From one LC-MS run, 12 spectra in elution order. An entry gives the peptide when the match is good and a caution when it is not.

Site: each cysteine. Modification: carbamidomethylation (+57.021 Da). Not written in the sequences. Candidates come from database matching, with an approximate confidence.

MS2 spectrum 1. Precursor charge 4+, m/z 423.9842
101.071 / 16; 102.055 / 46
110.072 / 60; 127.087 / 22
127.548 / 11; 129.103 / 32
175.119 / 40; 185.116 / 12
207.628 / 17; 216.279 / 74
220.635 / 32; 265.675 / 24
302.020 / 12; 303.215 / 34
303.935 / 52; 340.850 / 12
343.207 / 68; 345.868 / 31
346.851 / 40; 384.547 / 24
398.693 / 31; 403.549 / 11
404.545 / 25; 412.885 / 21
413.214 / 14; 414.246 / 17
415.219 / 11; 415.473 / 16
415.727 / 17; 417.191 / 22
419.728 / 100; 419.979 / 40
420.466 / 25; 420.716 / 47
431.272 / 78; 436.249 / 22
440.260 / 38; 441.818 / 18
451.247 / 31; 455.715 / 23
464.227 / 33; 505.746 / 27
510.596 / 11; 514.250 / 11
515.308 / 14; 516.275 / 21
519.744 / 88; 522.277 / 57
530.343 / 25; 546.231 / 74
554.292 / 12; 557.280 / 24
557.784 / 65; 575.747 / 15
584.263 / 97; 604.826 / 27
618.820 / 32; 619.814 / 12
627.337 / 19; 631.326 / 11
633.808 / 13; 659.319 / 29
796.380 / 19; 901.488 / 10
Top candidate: KEENRRPLTEPPAR (good)
Modified residues: none; Mass error: +0.6 ppm; Bond coverage: 5 of 13; Precursor neutral mass: 1691.908 Da; Order taken from the database: N4-E10, P12-A13
Peak labels: 175.119 -> y1 | 343.207 -> y3 | 440.260 -> y4 | 220.635 -> y4²⁺ | 436.249 -> y11³⁺ | 522.277 -> y13³⁺ | 627.337 -> b10²⁺ | 554.292 -> b9-NH3²⁺ | 618.820 -> b10-NH3²⁺ | 419.728 -> parent-NH3⁴⁺ | 102.055 -> E immonium | 419.979 -> parent-NH3⁴⁺ iso1
Further peaks fit a co-eluting peptide: RMEELHNQEVQKR (4+), giving 303.215 -> y2 | 417.191 -> b3 | 431.272 -> y3 | 530.343 -> y4 | 546.231 -> b4 | 659.319 -> b5 | 796.380 -> b6 | 901.488 -> y7

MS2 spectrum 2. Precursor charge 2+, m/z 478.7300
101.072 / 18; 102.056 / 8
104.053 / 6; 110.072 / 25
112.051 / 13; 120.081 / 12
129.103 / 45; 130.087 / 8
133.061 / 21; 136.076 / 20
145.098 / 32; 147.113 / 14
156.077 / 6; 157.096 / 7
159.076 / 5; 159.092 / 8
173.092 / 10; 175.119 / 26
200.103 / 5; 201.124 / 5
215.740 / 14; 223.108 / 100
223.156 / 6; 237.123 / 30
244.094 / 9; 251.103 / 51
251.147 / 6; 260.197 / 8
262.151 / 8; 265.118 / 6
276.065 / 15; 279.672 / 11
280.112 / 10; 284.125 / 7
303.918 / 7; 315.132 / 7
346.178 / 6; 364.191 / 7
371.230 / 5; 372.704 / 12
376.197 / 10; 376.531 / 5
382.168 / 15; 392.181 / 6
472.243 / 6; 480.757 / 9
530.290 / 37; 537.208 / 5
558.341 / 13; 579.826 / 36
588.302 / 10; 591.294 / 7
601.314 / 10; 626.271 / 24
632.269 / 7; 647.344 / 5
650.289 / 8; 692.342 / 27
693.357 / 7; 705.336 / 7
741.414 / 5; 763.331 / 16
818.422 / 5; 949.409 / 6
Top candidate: TYTMEGVR (good)
Modified residues: none; Mass error: +2.2 ppm; Bond coverage: 3 of 7; Precursor neutral mass: 955.445 Da; Order taken from the database: T1-Y2, M4-V7
Peak labels: 175.119 -> y1 | 591.294 -> y5 | 692.342 -> y6 | 265.118 -> b2 | 237.123 -> a2 | 102.056 -> E immonium | 104.053 -> M immonium | 136.076 -> Y immonium

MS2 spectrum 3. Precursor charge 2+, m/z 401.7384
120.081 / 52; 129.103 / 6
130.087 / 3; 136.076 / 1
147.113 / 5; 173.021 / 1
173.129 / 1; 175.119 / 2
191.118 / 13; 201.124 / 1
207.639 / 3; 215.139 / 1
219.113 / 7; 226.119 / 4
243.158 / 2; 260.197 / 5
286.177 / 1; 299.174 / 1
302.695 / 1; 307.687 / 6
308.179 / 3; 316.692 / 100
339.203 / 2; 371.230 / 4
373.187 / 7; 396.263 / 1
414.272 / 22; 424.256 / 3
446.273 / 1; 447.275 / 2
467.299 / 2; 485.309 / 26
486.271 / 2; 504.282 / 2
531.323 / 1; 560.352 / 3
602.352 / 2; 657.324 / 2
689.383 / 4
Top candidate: LSALVDGK (fair); alternatively ISALVDGK (speculative)
Precursor neutral mass: 801.462 Da
Peak labels, assuming the first: 147.113 -> y1 | 602.352 -> y6 | 689.383 -> y7 | 201.124 -> b2 | 129.103 -> y1-H2O | 130.087 -> y1-NH3 | 173.129 -> a2

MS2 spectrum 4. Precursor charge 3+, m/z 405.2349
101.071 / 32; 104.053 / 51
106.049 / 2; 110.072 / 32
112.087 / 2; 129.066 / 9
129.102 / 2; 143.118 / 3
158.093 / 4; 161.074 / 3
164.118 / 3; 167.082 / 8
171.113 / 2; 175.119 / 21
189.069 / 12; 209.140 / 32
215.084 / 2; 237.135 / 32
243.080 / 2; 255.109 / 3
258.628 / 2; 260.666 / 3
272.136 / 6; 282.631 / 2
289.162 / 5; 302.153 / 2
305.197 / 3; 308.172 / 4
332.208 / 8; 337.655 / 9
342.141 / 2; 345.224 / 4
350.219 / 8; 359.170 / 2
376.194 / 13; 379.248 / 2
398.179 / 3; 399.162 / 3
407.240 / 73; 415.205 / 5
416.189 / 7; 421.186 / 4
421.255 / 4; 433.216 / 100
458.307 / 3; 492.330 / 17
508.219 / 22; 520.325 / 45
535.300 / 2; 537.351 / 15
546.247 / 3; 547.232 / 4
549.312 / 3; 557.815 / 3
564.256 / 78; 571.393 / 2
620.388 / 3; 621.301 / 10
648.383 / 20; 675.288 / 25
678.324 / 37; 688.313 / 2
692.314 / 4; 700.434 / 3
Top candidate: VDNGKELIAVR (good)
Modified residues: none; Mass error: +0.2 ppm; Bond coverage: 6 of 10; Precursor neutral mass: 1212.683 Da; Order taken from the database: D2-K5, A9-V10
Peak labels: 175.119 -> y1 | 345.224 -> y3 | 458.307 -> y4 | 571.393 -> y5 | 700.434 -> y6 | 557.815 -> y10²⁺ | 158.093 -> y1-NH3 | 112.087 -> R-NH3 immonium
Further peaks fit a co-eluting peptide: HVIGLQMGSNR (3+), giving 237.135 -> b2 | 289.162 -> y2 | 350.219 -> b3 | 376.194 -> y3 | 407.240 -> b4 | 433.216 -> y4 | 520.325 -> b5 | 564.256 -> y5 | 648.383 -> b6 | 692.314 -> y6

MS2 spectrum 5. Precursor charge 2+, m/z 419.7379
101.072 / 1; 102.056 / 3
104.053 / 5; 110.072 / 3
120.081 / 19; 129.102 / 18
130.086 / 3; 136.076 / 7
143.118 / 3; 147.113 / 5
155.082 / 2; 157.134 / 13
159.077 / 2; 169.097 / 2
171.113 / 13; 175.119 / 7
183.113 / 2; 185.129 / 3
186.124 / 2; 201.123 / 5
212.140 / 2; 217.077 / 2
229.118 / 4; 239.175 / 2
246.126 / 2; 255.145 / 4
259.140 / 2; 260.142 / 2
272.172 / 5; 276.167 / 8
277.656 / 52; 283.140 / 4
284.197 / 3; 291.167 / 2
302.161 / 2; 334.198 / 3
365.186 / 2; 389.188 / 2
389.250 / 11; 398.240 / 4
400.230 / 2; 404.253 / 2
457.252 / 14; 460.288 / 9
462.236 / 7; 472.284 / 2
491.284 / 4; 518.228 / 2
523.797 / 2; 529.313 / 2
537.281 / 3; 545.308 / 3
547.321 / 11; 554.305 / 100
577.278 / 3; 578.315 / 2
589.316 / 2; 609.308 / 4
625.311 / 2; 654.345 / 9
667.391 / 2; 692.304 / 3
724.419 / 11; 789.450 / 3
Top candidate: ALYSLGSK (good)
Modified residues: none; Mass error: +1.9 ppm; Bond coverage: 5 of 7; Precursor neutral mass: 837.461 Da; Order taken from the database: A1-L2, G6-S7
Peak labels: 147.113 -> y1 | 291.167 -> y3 | 404.253 -> y4 | 491.284 -> y5 | 654.345 -> y6 | 185.129 -> b2 | 129.102 -> y1-H2O | 130.086 -> y1-NH3 | 157.134 -> a2 | 136.076 -> Y immonium
Further peaks fit a co-eluting peptide: LGLPGQPR (2+), giving 171.113 -> b2 | 175.119 -> y1 | 272.172 -> y2 | 284.197 -> b3 | 400.230 -> y3 | 457.252 -> y4 | 554.305 -> y5 | 667.391 -> y6

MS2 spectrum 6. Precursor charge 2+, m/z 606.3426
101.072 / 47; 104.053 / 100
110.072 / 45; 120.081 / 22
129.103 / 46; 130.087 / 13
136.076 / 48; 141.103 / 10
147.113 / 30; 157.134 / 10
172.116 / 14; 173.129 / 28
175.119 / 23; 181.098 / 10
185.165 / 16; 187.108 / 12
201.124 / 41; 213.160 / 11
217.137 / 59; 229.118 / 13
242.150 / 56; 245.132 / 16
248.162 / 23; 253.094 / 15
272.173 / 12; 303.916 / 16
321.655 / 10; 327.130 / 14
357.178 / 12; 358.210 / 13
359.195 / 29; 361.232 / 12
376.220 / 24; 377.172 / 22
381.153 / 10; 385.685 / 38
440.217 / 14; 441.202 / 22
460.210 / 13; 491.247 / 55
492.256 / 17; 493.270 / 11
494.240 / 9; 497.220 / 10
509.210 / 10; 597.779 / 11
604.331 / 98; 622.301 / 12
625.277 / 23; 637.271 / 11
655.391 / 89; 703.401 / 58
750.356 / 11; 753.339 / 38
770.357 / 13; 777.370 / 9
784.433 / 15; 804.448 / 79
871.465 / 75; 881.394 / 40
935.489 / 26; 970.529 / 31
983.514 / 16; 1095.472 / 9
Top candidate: GAIVSEPAIQAR (good)
Modified residues: none; Mass error: +3.0 ppm; Bond coverage: 5 of 11; Precursor neutral mass: 1210.671 Da; Order taken from the database: G1-I3, P7-A11
Peak labels: 175.119 -> y1 | 655.391 -> y6 | 784.433 -> y7 | 871.465 -> y8 | 970.529 -> y9 | 242.150 -> b3 | 101.072 -> a2

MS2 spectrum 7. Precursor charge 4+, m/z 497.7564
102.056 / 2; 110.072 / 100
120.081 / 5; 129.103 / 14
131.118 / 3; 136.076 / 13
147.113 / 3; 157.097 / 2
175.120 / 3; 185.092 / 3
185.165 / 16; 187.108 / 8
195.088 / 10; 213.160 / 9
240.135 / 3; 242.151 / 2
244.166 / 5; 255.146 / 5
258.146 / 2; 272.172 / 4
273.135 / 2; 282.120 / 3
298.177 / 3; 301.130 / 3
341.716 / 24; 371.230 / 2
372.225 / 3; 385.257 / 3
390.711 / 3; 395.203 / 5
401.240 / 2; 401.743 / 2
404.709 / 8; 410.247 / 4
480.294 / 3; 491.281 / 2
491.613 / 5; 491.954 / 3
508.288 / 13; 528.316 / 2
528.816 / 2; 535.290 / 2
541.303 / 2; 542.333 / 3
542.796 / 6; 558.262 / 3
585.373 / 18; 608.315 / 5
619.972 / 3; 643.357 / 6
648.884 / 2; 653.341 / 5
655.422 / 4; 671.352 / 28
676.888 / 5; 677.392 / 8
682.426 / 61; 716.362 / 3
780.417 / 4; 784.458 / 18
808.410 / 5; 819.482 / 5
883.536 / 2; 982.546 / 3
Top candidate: IQSDLTSHEISLEEMKK (good)
Modified residues: none; Mass error: +1.7 ppm; Bond coverage: 4 of 16; Precursor neutral mass: 1986.996 Da; Order taken from the database: I1-Q2, S3-L5, T6-E13, E14-K16
Peak labels: 147.113 -> y1 | 535.290 -> y4 | 716.362 -> y12²⁺ | 242.151 -> b2 | 129.103 -> y1-H2O | 102.056 -> E immonium | 110.072 -> H immonium
Further peaks fit a co-eluting peptide: HGSIIYHPSLLPR (3+), giving 175.120 -> y1 | 195.088 -> b2 | 272.172 -> y2 | 282.120 -> b3 | 385.257 -> y3 | 395.203 -> b4 | 508.288 -> b5 | 585.373 -> y5 | 671.352 -> b6 | 682.426 -> y6 | 808.410 -> b7 | 819.482 -> y7 | 982.546 -> y8

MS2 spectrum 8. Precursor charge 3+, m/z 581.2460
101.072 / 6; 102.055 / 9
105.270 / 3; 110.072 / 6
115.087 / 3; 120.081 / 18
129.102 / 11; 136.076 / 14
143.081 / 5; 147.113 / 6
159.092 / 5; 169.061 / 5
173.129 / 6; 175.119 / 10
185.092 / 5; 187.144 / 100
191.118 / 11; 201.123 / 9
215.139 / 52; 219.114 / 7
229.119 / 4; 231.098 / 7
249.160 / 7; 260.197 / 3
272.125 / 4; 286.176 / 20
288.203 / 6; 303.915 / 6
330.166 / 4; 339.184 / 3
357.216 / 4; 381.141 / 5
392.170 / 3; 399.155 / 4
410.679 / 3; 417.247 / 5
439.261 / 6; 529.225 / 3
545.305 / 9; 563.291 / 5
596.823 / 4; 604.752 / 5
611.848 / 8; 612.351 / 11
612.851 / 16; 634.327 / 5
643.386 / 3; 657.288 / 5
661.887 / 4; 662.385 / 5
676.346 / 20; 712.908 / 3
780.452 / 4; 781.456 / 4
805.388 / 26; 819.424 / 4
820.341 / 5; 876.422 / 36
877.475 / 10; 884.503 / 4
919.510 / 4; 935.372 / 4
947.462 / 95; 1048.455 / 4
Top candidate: FAEWCLDYGAHGCR (firm)
Modified residues: only the fixed ones; Mass error: +1.4 ppm; Bond coverage: 9 of 13; Precursor neutral mass: 1740.716 Da; Order taken from the database: F1-A2, E3-W4, G9-A10, G12-C13
Peak labels: 175.119 -> y1 | 392.170 -> y3 | 529.225 -> y4 | 657.288 -> y6 | 820.341 -> y7 | 410.679 -> y7²⁺ | 935.372 -> y8 | 1048.455 -> y9 | 604.752 -> y10²⁺ | 219.114 -> b2 | 191.118 -> a2 | 102.055 -> E immonium | 110.072 -> H immonium | 120.081 -> F immonium | 136.076 -> Y immonium | 159.092 -> W immonium
Further peaks fit a co-eluting peptide: TLAAEMQELR (2+), giving 215.139 -> b2 | 286.176 -> b3 | 288.203 -> y2 | 417.247 -> y3 | 545.305 -> y4 | 676.346 -> y5 | 805.388 -> y6 | 876.422 -> y7 | 947.462 -> y8

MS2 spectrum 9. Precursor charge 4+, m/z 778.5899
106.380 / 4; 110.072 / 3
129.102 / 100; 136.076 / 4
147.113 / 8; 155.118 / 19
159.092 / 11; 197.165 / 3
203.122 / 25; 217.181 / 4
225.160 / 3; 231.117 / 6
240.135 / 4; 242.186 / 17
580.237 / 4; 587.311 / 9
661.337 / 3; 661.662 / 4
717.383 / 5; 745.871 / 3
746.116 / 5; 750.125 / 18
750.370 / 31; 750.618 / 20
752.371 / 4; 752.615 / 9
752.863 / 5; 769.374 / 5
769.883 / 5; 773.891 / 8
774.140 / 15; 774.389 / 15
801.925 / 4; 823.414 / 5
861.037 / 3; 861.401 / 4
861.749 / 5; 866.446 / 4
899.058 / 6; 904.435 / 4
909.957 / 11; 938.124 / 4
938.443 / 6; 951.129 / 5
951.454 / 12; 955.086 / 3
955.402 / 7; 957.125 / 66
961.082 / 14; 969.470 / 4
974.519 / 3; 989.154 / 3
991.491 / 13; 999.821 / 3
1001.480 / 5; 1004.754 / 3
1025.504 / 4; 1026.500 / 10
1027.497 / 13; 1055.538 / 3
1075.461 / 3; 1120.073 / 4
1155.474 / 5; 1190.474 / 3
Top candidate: VMWNTAVHSEFMHDHVDYGFQSCEGK (good)
Modified residues: only the fixed ones; Mass error: +6.3 ppm; Bond coverage: 10 of 25; Precursor neutral mass: 3110.330 Da; Order taken from the database: T5-V7, H8-S9, E10-V16, Y18-Q21, S22-G25
Peak labels: 147.113 -> y1 | 580.237 -> y5 | 1075.461 -> y9 | 1190.474 -> y10 | 1155.474 -> y19²⁺ | 861.037 -> y22³⁺ | 899.058 -> y23³⁺ | 961.082 -> y24³⁺ | 1004.754 -> y25³⁺ | 231.117 -> b2 | 1026.500 -> b9 | 129.102 -> y1-H2O | 203.122 -> a2 | 110.072 -> H immonium | 136.076 -> Y immonium | 159.092 -> W immonium

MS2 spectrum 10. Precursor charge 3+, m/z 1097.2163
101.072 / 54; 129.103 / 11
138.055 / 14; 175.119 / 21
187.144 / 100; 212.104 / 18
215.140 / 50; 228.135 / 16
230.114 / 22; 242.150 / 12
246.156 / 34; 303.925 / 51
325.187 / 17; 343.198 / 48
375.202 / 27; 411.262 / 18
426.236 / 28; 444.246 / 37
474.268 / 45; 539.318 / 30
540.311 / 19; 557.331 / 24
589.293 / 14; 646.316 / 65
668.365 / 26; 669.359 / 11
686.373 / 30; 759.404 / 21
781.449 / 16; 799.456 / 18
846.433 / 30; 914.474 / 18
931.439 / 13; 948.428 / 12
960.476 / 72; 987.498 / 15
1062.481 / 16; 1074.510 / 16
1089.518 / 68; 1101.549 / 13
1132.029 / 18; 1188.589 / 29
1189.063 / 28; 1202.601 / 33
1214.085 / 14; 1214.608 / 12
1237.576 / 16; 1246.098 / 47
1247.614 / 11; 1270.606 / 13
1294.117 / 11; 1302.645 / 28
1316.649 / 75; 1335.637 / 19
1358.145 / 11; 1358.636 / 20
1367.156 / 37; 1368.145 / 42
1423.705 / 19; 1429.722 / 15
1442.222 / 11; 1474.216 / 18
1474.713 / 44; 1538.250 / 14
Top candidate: TLQTLEIDLDSM(ox)KNQNINLENSLGDVEAR (firm)
Modified residues: oxidation on M12; Mass error: +3.9 ppm; Bond coverage: 22 of 28; Precursor neutral mass: 3288.627 Da; Order taken from the database: T1-L2, S11-N16
Peak labels: 175.119 -> y1 | 246.156 -> y2 | 375.202 -> y3 | 474.268 -> y4 | 589.293 -> y5 | 646.316 -> y6 | 759.404 -> y7 | 846.433 -> y8 | 960.476 -> y9 | 1089.518 -> y10 | 1202.601 -> y11 | 1316.649 -> y12 | 1429.722 -> y13 | 1074.510 -> y19²⁺ | 1132.029 -> y20²⁺ | 1188.589 -> y21²⁺ | 1246.098 -> y22²⁺ | 1302.645 -> y23²⁺ | 1367.156 -> y24²⁺ | 1423.705 -> y25²⁺ | 1474.216 -> y26²⁺ | 1538.250 -> y27²⁺ | 215.140 -> b2 | 343.198 -> b3 | 444.246 -> b4 | 557.331 -> b5 | 686.373 -> b6 | 799.456 -> b7 | 914.474 -> b8 | 987.498 -> b17²⁺ | 1237.576 -> y22-NH3²⁺ | 1294.117 -> y23-NH3²⁺ | 1358.145 -> y24-H2O²⁺ | 1442.222 -> y26-CH4SO²⁺ | 325.187 -> b3-H2O | 426.236 -> b4-H2O | 539.318 -> b5-H2O | 540.311 -> b5-NH3 | 668.365 -> b6-H2O | 781.449 -> b7-H2O | 1358.636 -> b12-H2O | 1214.085 -> b21-NH3²⁺ | 187.144 -> a2 | 212.104 -> QT-H2O internal | 228.135 -> NI internal | 230.114 -> QT internal | 242.150 -> LQ internal | 101.072 -> Q immonium | 1474.713 -> y26²⁺ iso1

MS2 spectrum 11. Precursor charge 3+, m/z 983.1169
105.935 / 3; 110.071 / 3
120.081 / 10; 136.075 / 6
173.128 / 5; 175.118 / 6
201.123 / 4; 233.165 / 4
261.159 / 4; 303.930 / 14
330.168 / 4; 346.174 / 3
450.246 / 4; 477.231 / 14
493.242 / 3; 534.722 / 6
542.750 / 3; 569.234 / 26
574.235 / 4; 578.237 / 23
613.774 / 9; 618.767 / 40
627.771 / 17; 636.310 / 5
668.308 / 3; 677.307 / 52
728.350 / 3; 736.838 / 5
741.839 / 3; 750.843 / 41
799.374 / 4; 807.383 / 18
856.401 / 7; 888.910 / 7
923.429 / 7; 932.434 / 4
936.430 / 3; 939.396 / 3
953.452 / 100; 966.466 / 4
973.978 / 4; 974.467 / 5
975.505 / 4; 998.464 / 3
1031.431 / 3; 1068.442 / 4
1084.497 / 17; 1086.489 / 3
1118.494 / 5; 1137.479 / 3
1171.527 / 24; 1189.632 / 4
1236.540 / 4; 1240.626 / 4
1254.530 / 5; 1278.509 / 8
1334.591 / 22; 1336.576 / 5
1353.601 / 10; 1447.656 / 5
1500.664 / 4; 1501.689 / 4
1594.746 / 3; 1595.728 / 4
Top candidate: HSHEGDYLESVVFIYSMPGYTCSIR (firm)
Modified residues: only the fixed ones; Mass error: -0.9 ppm; Bond coverage: 14 of 24; Precursor neutral mass: 2946.329 Da; Order taken from the database: H1-L8, T21-I24
Peak labels: 175.118 -> y1 | 636.310 -> y5 | 799.374 -> y6 | 856.401 -> y7 | 953.452 -> y8 | 477.231 -> y8²⁺ | 1084.497 -> y9 | 542.750 -> y9²⁺ | 1171.527 -> y10 | 1334.591 -> y11 | 1447.656 -> y12 | 1594.746 -> y13 | 939.396 -> b8 | 1068.442 -> b9 | 534.722 -> b9²⁺ | 578.237 -> b10²⁺ | 1254.530 -> b11 | 627.771 -> b11²⁺ | 1353.601 -> b12 | 677.307 -> b12²⁺ | 1500.664 -> b13 | 750.843 -> b13²⁺ | 807.383 -> b14²⁺ | 888.910 -> b15²⁺ | 932.434 -> b16²⁺ | 936.430 -> y8-NH3 | 1137.479 -> b10-H2O | 569.234 -> b10-H2O²⁺ | 1236.540 -> b11-H2O | 618.767 -> b11-H2O²⁺ | 668.308 -> b12-H2O²⁺ | 741.839 -> b13-H2O²⁺ | 1595.728 -> b14-H2O | 923.429 -> b16-H2O²⁺ | 173.128 -> SI-CO internal | 201.123 -> SI internal | 233.165 -> FI-CO internal | 261.159 -> FI internal | 330.168 -> LES internal | 110.071 -> H immonium | 120.081 -> F immonium | 136.075 -> Y immonium

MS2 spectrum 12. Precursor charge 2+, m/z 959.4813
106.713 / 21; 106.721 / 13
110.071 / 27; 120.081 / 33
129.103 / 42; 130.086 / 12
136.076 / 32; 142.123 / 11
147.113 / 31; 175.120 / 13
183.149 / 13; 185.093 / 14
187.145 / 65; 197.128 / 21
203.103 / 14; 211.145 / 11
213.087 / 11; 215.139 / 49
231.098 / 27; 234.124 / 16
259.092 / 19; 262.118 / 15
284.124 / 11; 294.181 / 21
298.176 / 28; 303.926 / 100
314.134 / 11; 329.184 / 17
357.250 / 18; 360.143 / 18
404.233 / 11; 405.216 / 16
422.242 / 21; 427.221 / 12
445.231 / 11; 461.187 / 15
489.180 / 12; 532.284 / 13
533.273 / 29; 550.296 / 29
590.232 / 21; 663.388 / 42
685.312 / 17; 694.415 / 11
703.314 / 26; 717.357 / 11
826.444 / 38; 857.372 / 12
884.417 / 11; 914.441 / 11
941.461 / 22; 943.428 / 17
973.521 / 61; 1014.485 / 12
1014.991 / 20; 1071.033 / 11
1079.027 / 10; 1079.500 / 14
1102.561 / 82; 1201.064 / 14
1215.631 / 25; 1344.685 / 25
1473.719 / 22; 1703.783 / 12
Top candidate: ITTEEEIEFYIQQFK (firm)
Modified residues: none; Mass error: +3.8 ppm; Bond coverage: 12 of 14; Precursor neutral mass: 1916.948 Da; Order taken from the database: I1-T2, T3-E4
Peak labels: 147.113 -> y1 | 294.181 -> y2 | 422.242 -> y3 | 550.296 -> y4 | 663.388 -> y5 | 826.444 -> y6 | 973.521 -> y7 | 1102.561 -> y8 | 1215.631 -> y9 | 1344.685 -> y10 | 1473.719 -> y11 | 1703.783 -> y13 | 215.139 -> b2 | 445.231 -> b4 | 703.314 -> b6 | 129.103 -> y1-H2O | 130.086 -> y1-NH3 | 405.216 -> y3-NH3 | 533.273 -> y4-NH3 | 197.128 -> b2-H2O | 298.176 -> b3-H2O | 427.221 -> b4-H2O | 685.312 -> b6-H2O | 187.145 -> a2 | 185.093 -> TT-H2O internal | 203.103 -> TT internal | 213.087 -> TE-H2O internal | 231.098 -> TE internal | 259.092 -> EE internal | 360.143 -> TEE internal | 461.187 -> TTEE internal | 489.180 -> TEEE internal | 120.081 -> F immonium | 136.076 -> Y immonium

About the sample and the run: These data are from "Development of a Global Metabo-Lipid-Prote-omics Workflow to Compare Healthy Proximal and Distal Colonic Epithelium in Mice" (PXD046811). Species: Mus musculus. Proximal and distal colonic epithelium of healthy wild-type mice were compared using a combined metabolomics, lipidomics and proteomics workflow. Each colon region was sampled from four mice in three biopsies each. The proteomics data are label-free. Sample details: genotype: wild type; health: healthy. Digestion: trypsin. MS/MS on Q Exactive HF-X, fragmentation by HCD.